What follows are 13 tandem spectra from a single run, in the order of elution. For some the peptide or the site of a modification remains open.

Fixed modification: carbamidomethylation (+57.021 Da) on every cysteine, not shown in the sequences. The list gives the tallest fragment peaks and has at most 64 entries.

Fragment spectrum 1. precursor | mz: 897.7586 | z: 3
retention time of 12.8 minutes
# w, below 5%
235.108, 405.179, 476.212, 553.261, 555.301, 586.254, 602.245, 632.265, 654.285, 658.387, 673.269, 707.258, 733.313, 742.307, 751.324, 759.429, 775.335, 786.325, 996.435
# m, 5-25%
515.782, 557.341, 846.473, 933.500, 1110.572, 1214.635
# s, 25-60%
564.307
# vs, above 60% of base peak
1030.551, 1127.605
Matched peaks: 557.341: y5, 658.387: y6 +T, 759.429: y7 +T, 846.473: y8 +S, 933.500: y9 +S, 1030.551: y10 +P, 515.782: y10++, 1127.605: y11 +P, 564.307: y11++, 1214.635: y12 +S, 235.108: b2 +YA, 1110.572: y11-NH3, 555.301: y11-H2O++, 405.179: b4-H2O, 476.212: b5-H2O, 751.324: b8-H2O, 996.435: b11-H2O
Possible peptides:
* YASTASSTASSTSSSTSPPSSTTPAITR [90%]
Error: +0.8 ppm; Order not shown by the fragments: Y1-A2, S3-T16, P24-R28

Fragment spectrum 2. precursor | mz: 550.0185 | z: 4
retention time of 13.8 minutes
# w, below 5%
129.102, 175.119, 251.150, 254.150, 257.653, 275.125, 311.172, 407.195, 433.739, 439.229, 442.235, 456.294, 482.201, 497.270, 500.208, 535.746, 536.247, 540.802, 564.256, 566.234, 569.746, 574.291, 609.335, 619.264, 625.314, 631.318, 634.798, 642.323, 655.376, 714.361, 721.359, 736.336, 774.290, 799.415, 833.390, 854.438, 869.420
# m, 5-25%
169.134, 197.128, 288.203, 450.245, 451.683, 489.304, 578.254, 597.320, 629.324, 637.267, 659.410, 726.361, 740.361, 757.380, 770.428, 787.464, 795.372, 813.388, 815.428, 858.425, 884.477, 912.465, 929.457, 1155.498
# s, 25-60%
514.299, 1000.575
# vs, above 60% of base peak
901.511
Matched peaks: 175.119: y1 +R, 288.203: y2 +L, 514.299: y4 +PE, 257.653: y4++, 629.324: y5 +D, 757.380: y6 +Q, 858.425: y7 +T, 929.457: y8 +A, 451.683: b7++, 500.208: b8++ +P, 1155.498: b10 +VG, 578.254: b10++, 634.798: b11++ +I, 497.270: y4-NH3, 740.361: y6-NH3, 569.746: b10-NH3++, 833.390: b15-H2O++, 254.150: int(PVG)
Possible peptides:
* KCHTNTCPVGIATQDPELR [99%]
Error: +1.5 ppm; Order not shown by the fragments: K1-C7, V9-G10, P16-E17

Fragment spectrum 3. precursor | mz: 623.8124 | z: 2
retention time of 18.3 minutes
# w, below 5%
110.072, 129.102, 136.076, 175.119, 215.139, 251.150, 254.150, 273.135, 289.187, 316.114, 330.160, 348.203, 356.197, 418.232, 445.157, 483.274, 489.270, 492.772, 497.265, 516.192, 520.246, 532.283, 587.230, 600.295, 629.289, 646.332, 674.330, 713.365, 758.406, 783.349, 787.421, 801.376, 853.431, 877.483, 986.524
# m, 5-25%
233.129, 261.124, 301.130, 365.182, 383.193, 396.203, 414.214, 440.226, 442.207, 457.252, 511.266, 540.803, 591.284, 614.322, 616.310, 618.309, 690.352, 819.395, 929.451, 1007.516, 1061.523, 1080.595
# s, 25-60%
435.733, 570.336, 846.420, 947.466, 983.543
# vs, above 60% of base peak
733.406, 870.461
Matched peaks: 289.187: y3 +AAK, 418.232: y4 +E, 489.270: y5 +A, 618.309: y6 +E, 846.420: y8 +LD, 947.466: y9 +T, 129.102: y1-H2O, 600.295: y6-H2O, 929.451: y9-H2O, 383.193: b4-H2O
Possible peptides:
* EGITLDEAEAAK [99%]
Error: +1.1 ppm; Order not shown by the fragments: E1-I3, L5-D6, A10-K12

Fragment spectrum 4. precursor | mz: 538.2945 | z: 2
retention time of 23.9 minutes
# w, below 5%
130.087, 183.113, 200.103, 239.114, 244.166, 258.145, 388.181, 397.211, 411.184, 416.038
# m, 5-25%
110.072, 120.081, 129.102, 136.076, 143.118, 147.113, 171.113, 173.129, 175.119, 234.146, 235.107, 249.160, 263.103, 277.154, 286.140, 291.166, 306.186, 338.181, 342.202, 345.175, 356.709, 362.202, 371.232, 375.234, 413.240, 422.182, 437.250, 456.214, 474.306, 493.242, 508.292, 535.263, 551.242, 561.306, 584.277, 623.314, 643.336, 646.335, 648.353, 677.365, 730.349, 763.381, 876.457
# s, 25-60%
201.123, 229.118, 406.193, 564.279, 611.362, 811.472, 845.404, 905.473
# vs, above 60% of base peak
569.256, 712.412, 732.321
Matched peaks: 147.113: y1 +K, 234.146: y2 +S, 362.202: y3 +Q, 493.242: y4 +M, 564.279: y5 +A, 677.365: y6 +L, 905.473: y8 +DL, 171.113: b2 +VA, 286.140: b3 +D, 129.102: y1-H2O, 130.087: y1-NH3, 345.175: y3-NH3, 143.118: a2, 258.145: a3
Possible peptides:
* VADLLAMQSK [99%]
Error: +0.1 ppm; Order not shown by the fragments: V1-A2
Further peaks fit a co-eluting peptide: DFVTHVLSR [z=2] - 175.119: y1, 263.103: b2, 375.234: y3, 474.306: y4, 611.362: y5, 712.412: y6

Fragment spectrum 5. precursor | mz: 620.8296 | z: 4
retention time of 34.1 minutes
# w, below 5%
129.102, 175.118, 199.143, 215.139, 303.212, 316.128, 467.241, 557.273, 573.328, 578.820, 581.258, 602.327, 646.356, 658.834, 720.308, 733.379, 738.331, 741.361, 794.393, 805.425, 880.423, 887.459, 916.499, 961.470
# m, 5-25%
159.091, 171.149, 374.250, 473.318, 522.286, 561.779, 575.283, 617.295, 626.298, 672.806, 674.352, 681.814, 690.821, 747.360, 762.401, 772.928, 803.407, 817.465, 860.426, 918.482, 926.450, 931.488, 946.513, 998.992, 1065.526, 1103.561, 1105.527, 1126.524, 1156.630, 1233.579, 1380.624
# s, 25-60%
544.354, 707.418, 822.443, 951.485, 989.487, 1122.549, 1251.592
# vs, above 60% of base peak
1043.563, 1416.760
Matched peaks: 175.118: y1 +R, 303.212: y2 +K, 544.354: y4 +QL, 817.465: y6 +CL, 946.513: y7 +E, 1043.563: y8 +P, 522.286: y8++, 1156.630: y9 +L, 578.820: y9++, 1416.760: y11 +PY, 772.928: y12++ +K, 998.992: y15++ +CYE, 199.143: b2 +VV, 171.149: a2, 741.361: int(PECLQL)
Possible peptides:
* VVATLCYEKPYLPECLQLKR [99%]
Error: -3.0 ppm; Order not shown by the fragments: A3-L5, C6-E8, P10-Y11, C15-L16, Q17-L18
Further peaks fit a co-eluting peptide: DKSIMVWEIEEGNEDYAVAKR [z=4] - 374.250: y3, 473.318: y4, 575.283: b5, 674.352: b6, 707.418: y6, 822.443: y7, 860.426: b7, 951.485: y8, 1065.526: y9, 1122.549: y10, 1251.592: y11, 1380.624: y12

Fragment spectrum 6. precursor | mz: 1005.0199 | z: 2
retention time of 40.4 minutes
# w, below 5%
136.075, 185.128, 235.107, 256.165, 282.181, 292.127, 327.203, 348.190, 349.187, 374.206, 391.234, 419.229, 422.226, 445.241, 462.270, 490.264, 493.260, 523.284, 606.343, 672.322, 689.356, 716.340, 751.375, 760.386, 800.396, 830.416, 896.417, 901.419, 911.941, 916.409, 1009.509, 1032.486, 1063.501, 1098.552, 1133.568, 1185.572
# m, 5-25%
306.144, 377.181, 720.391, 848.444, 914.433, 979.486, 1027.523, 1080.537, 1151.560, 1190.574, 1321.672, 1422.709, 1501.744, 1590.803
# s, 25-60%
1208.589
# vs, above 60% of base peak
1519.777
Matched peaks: 422.226: y4, 493.260: y5 +A, 606.343: y6 +I, 720.391: y7 +N, 848.444: y8 +Q, 979.486: y9 +M, 1080.537: y10 +T, 1151.560: y11 +A, 1208.589: y12 +G, 1321.672: y13 +L, 1422.709: y14 +T, 1519.777: y15 +P, 760.386: y15++, 1590.803: y16 +A, 185.128: b2 +IA, 256.165: b3 +A, 419.229: b4 +Y, 490.264: b5 +A, 1063.501: y10-NH3, 1133.568: y11-H2O, 1190.574: y12-H2O, 1501.744: y15-H2O, 751.375: y15-H2O++, 391.234: a4, 462.270: a5, 235.107: int(AY), 306.144: int(AAY), 377.181: int(AAYA), 136.075: immonium Y
Possible peptides:
* IAAYAPTLGATMQNIASSTK [99%]
Error: -2.3 ppm; Order not shown by the fragments: I1-A2, S17-K20

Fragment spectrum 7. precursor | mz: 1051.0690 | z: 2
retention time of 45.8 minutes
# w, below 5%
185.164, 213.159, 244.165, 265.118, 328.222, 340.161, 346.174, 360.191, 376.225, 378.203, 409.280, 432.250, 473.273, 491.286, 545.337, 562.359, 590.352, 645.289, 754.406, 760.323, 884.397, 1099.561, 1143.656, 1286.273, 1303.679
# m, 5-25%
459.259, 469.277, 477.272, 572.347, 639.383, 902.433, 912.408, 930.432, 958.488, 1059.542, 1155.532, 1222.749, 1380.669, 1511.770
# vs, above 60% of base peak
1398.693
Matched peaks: 244.165: y2 +PK, 469.277: y4 +PQ, 639.383: y6 +GL, 754.406: y7 +D, 958.488: y9 +GF, 1059.542: y10 +T, 1398.693: y13 +PNQ, 1511.770: y14 +L, 213.159: b2 +LV, 376.225: b3 +Y, 477.272: b4 +T, 590.352: b5 +I, 1143.656: b10, 1380.669: y13-H2O, 459.259: b4-H2O, 572.347: b5-H2O, 185.164: a2, 562.359: a5, 265.118: int(YT), 328.222: int(TIL), 340.161: int(PNQ), 360.191: int(YTI-H2O), 378.203: int(YTI), 491.286: int(YTIL)
Possible peptides:
* LVYTILPNQTGFDGLPQPK [99%]
Error: -1.0 ppm; Order not shown by the fragments: L1-V2, P7-Q9, G11-F12, G14-L15, P16-Q17, P18-K19

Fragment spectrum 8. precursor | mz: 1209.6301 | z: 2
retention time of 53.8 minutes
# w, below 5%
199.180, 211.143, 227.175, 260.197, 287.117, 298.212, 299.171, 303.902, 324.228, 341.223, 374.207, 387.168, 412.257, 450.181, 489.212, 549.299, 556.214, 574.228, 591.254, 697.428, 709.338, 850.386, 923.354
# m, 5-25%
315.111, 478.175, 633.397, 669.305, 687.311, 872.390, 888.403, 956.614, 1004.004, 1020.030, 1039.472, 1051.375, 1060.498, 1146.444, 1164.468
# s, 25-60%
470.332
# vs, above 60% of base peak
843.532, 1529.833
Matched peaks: 260.197: y2 +LK, 470.332: y4 +PL, 633.397: y5 +Y, 843.532: y7 +PL, 956.614: y8 +L, 1529.833: y13, 1004.004: y17++, 227.175: b2 +LL, 298.212: b3 +A, 412.257: b4 +N, 549.299: b6-NH3, 709.338: b7-NH3, 872.390: b8-NH3, 199.180: a2, 211.143: int(LP), 299.171: int(LAN), 315.111: int(PGC), 324.228: int(LPL), 374.207: int(PLY), 478.175: int(PGCY), 489.212: int(CSQL), 574.228: int(PTCSQ), 687.311: int(PTCSQL), 697.428: int(PLYPLL)
Possible peptides:
* LLANPGCYPTCSQLPLYPLLK [90%]
Error: -1.3 ppm; Order not shown by the fragments: P5-Y8, P9-Q13, P15-L16, P18-L19, L20-K21

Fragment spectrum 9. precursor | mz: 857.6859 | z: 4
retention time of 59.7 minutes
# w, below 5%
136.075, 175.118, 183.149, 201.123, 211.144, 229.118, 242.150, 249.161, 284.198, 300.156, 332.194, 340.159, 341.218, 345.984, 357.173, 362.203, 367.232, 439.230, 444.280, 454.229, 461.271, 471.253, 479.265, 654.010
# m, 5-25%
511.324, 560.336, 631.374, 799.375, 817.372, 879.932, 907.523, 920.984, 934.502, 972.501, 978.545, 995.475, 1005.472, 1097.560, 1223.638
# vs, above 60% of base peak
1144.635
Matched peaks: 362.203: y4, 461.271: y5 +V, 560.336: y6 +V, 631.374: y7 +A, 907.523: y9 +YL, 978.545: y10 +A, 1223.638: y12 +NM, 229.118: b2 +VE, 300.156: b3 +A, 201.123: a2, 284.198: int(LAV), 136.075: immonium Y
Possible peptides:
* VEAMSIIHPNPWNKDEMLVNMAYLAVVGGTK [90%]
Error: +0.2 ppm; Order not shown by the fragments: V1-E2, M4-V19, N20-M21, Y23-L24, G28-K31

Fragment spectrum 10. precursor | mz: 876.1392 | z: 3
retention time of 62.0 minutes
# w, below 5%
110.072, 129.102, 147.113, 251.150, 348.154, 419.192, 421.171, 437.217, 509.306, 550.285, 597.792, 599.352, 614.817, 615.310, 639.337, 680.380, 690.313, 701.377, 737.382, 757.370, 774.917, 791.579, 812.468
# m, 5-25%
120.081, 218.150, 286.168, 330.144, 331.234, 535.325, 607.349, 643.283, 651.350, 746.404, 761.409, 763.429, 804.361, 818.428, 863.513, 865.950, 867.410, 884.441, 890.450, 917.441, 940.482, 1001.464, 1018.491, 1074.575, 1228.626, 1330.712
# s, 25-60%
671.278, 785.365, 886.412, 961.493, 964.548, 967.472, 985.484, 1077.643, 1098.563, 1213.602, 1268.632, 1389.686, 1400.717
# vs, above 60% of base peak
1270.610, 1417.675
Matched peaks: 147.113: y1 +K, 690.313: y6, 804.361: y7 +N, 917.441: y8 +I, 1018.491: y9 +T, 1228.626: y11 +PL, 614.817: y11++, 129.102: y1-H2O, 1001.464: y9-NH3, 1268.632: y12-NH3
Possible peptides:
* TALLGLTAALSSELGPLTINNNNNSK [60%]
* something else [40%]

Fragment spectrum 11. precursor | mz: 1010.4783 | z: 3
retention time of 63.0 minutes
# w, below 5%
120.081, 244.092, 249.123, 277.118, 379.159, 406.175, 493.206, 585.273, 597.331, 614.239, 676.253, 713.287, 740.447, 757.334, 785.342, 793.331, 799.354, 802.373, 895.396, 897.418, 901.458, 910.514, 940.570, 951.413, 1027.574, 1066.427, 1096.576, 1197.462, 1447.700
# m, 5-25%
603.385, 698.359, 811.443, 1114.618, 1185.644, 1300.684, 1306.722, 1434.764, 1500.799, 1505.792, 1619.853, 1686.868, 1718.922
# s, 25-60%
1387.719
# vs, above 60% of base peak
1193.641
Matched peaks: 603.385: y5, 740.447: y6 +H, 940.570: y8 +SL, 1027.574: y9 +S, 1114.618: y10 +S, 1185.644: y11 +A, 1300.684: y12 +D, 1387.719: y13 +S, 1500.799: y14 +L, 1686.868: y15 +W, 277.118: b2 +EF, 713.287: b6, 406.175: b3-H2O, 493.206: b4-H2O, 249.123: a2, 120.081: immonium F
Possible peptides:
* EFFSSDSGSDVANWLSDASSSLHPLFVK [90%]
Error: +1.3 ppm; Order not shown by the fragments: E1-F2, F3-D6, S7-N13, S21-L22, P24-K28

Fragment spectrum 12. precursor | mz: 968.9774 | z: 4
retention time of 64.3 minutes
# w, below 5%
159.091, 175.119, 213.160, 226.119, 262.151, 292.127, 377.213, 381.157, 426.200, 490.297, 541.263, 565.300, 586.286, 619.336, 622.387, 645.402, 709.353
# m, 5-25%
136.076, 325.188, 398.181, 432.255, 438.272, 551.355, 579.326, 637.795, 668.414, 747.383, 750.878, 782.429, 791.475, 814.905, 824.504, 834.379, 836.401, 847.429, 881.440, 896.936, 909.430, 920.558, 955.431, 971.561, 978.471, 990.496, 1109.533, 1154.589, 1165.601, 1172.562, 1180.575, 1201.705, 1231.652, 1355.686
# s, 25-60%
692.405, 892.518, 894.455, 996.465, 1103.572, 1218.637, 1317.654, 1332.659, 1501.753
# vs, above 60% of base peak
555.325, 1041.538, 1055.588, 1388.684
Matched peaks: 175.119: y1 +R, 262.151: y2 +S, 432.255: y4 +AV, 579.326: y5 +F, 692.405: y6 +L, 791.475: y7 +V, 892.518: y8 +T, 1055.588: y9 +Y, 1218.637: y10 +Y, 398.181: b3 +NPW, 637.795: b12++, 750.878: b14++ +LL, 814.905: b15++ +Q, 894.455: y15-NH3++, 381.157: b3-NH3, 426.200: int(PNVD), 136.076: immonium Y, 159.091: immonium W
Possible peptides:
* NPWPNVDAHSGVLLQYYNITEENYYTVLFAVSR [90%]
Error: -1.1 ppm; Order not shown by the fragments: N1-W3, P4-V12, Y16-N23, A30-V31

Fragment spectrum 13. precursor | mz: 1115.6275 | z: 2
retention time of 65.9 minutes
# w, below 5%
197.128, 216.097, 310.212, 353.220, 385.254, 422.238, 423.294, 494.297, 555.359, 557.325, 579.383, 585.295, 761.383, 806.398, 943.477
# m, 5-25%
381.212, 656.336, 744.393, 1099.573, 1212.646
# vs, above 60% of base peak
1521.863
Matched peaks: 422.238: y4, 585.295: y5 +Y, 656.336: y6 +A, 943.477: y9 +TSV, 1099.573: y11 +GV, 1212.646: y12 +L, 1521.863: y15 +PVL, 216.097: b2 +SQ, 197.128: int(PV), 310.212: int(PVL), 381.212: int(PSPV), 423.294: int(LPVL), 494.297: int(PSPVL), 579.383: int(PVLLGV)
Possible peptides:
* SQPSPVLPVLLGVTSVAYGAFK [90%]
Error: -0.2 ppm; Order not shown by the fragments: S1-Q2, P3-L7, P8-L10, G12-V13, T14-V16, G19-K22

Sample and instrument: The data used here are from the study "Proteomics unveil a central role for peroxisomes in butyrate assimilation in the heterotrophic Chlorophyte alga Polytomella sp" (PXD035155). Taxonomy: Polytomella sp. SAG 198.80. The sample: strain: SAG 198.80; material: cells; medium: HBP medium with butyrate (1 gC/L); time: exponential growth phase. Enzymatic digestion was performed using trypsin. Acquisition instrument: Q Exactive HF.